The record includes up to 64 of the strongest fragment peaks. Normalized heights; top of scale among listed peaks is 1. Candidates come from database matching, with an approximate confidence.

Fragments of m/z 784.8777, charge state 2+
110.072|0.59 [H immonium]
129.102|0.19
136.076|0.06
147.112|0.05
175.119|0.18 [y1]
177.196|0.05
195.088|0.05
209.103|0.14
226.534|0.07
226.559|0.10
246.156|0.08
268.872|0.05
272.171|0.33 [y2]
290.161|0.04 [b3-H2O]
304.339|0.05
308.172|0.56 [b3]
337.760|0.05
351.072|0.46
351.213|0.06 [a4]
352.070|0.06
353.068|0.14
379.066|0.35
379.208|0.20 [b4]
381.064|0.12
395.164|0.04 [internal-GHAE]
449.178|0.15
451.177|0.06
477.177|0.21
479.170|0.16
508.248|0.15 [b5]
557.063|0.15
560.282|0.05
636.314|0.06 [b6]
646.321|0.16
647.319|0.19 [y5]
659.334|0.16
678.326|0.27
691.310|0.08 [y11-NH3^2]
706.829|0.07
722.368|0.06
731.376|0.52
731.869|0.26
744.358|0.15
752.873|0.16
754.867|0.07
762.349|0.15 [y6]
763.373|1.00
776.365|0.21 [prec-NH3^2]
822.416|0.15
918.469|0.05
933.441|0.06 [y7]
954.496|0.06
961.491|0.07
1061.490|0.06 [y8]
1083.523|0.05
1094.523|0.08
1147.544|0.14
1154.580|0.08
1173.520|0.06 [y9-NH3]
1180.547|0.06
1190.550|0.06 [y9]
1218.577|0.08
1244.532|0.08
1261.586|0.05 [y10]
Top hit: LGHAEQK[Carbamyl]DEM[Oxidation]VPR
Reliability: 90%
Modifications: carbamylation on K7 and oxidation on M10
Elemental formula: C64H105N21O23S
Mass error: -0.3 ppm
Matched intensity: 32%
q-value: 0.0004
Precursor neutral mass: 1567.741 Da
Order not fixed by the main ion series: L1-H3, E9-V11

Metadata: The sample under study is from Homo sapiens. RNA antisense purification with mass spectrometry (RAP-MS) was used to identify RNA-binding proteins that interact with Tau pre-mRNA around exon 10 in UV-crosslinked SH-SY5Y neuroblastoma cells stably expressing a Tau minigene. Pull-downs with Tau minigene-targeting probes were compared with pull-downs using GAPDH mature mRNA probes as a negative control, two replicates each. Experimental condition: strain: SH-SY5Y; material: cells; genotype: stably expressing Tau minigene; treatment: Tau minigene pre-mRNA probe pull-down; extract: RNA antisense purification after UV crosslinking. Digestion: trypsin. Tandem mass spectra were obtained on Q Exactive HF by means of HCD fragmentation.